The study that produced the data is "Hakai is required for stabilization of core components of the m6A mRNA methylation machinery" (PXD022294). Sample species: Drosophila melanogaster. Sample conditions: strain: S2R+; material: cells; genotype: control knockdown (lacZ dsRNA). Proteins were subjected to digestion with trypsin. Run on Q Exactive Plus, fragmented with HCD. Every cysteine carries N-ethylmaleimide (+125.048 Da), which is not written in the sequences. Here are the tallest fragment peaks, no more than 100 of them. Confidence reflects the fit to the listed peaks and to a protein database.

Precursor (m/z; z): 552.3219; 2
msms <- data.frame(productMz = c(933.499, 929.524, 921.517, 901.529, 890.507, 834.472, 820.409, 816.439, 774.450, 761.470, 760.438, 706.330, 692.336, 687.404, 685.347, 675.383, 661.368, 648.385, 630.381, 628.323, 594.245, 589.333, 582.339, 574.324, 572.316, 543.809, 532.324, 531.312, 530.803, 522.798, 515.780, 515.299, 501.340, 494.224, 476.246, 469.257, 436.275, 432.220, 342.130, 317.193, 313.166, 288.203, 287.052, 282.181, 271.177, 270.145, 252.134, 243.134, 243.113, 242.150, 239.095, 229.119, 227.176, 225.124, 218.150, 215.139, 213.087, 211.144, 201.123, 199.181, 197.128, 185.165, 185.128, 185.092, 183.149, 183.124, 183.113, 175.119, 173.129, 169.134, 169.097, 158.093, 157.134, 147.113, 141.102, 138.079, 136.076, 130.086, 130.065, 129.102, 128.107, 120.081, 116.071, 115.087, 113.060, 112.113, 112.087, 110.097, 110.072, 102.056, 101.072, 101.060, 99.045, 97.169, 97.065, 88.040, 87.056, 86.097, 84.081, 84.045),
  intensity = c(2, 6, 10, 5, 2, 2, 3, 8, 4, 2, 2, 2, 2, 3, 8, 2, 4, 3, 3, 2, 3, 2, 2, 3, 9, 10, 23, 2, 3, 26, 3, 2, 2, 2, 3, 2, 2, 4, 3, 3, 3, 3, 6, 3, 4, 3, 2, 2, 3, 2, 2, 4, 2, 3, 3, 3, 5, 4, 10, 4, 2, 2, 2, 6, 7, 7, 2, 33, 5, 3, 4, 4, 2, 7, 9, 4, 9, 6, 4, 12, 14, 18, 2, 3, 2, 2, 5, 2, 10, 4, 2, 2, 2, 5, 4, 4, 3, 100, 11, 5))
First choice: (+26.02)-RFLEPFLR [fairly high]
Calculated mass: 1102.6287 Da
Intensity explained: 47%
Measured neutral mass: 1102.629 Da
Residues the ladder does not order: P5-F6
Ion assignments:
- 84.045: imm(E-H2O)
- 86.097: imm(L/I)
- 102.056: imm(E)
- 112.087: imm(R-NH3)
- 120.081: imm(F)
- 158.093: y1-NH3
- 175.119: y1
- 183.124: b1
- 215.139: internal-LE-CO
- 225.124: internal-LE-H2O
- 243.134: internal-LE
- 271.177: y2-NH3
- 288.203: y2
- 313.166: b2-NH3
- 515.299: y4-NH3
- 532.324: y4
- 543.809: precursor-NH3++
- 572.316: b4
- 661.368: y5
- 774.450: y6
- 816.439: b6
- 901.529: a7
- 921.517: y7
- 929.524: b7